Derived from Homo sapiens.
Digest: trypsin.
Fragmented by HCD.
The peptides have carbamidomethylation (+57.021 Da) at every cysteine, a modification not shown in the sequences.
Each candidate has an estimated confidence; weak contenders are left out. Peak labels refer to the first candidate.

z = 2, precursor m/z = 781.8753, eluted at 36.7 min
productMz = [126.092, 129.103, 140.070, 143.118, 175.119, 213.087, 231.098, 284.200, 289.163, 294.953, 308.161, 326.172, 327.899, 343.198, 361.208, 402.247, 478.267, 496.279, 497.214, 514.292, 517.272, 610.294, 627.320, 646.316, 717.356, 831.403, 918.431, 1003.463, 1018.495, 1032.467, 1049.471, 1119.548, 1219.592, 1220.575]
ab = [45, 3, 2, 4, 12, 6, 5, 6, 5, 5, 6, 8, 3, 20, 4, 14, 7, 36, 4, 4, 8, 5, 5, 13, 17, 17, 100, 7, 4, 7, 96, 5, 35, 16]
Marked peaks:
175.119,y(1)
289.163,y(2)
402.247,y(3)
517.272,y(4)
646.316,y(5)
717.356,y(6)
831.403,y(7)
918.431,y(8)
1049.471,y(9)
1219.592,y(10)
610.294,y(10)^2
231.098,b(2)
514.292,b(4)
213.087,b(2)-H2O
326.172,b(3)-H2O
496.279,b(4)-H2O
627.320,b(5)-H2O
284.200,internal-LK(ac)
126.092,immonium K(ac)-NH3
143.118,immonium K(ac)
Sequence: ETLK(ac)MSNAEDLNR
Match confidence: 0.99
PTMs: acetylation on K4
Elemental formula: C63H107N19O25S
Monoisotopic mass: 1561.7406 Da
Mass error: -2.9 ppm
Matched intensity: 82%
Bonds covered: 11 of 12
Protein match: MAU2 chromatid cohesion factor homolog (MAU2, Q9Y6X3)
Protein positions: 484-496